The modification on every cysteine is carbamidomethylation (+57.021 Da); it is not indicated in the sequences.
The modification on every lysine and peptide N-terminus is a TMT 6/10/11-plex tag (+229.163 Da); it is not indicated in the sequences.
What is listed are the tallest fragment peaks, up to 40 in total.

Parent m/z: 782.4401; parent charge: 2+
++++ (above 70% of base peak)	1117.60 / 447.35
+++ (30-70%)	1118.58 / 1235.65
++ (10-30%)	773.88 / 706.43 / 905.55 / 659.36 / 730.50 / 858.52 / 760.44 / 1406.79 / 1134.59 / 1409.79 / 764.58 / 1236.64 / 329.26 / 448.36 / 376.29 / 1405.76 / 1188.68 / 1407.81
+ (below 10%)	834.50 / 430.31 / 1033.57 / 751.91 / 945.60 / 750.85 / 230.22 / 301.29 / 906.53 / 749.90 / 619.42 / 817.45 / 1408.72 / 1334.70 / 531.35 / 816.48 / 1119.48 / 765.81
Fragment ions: 301.29: a1, 329.26: b1, 376.29: y1, 430.31: b2, 447.35: y2, 448.36: y2 M+1, 531.35: b3, 619.42: y4, 659.36: b4, 706.43: y5, 730.50: b5, 816.48: y6-H2O, 817.45: y6-NH3, 834.50: y6, 858.52: b6, 905.55: y7, 906.53: y7 M+1, 945.60: b7, 1033.57: y8, 1117.60: b9, 1118.58: b9 M+1, 1134.59: y9, 1188.68: b10, 1235.65: y10, 1236.64: y10 M+1
Call: VTTQAQSGDAK (0.99)
Calculated monoisotopic mass: 1562.8670 Da; Precursor error: -0.9 ppm; Intensity explained: 75%; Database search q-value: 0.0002; Organism: Homo sapiens; Stretches of unproven order: G8-D9

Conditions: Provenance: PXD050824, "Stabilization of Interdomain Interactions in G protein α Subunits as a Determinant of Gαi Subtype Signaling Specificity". Sample source (organism): Homo sapiens. Protein digestion was performed with trypsin. The peptide ions were fragmented by CID; the mass spectrometer was Orbitrap Fusion. MS2 resolution: low (0.5 m/z tolerance).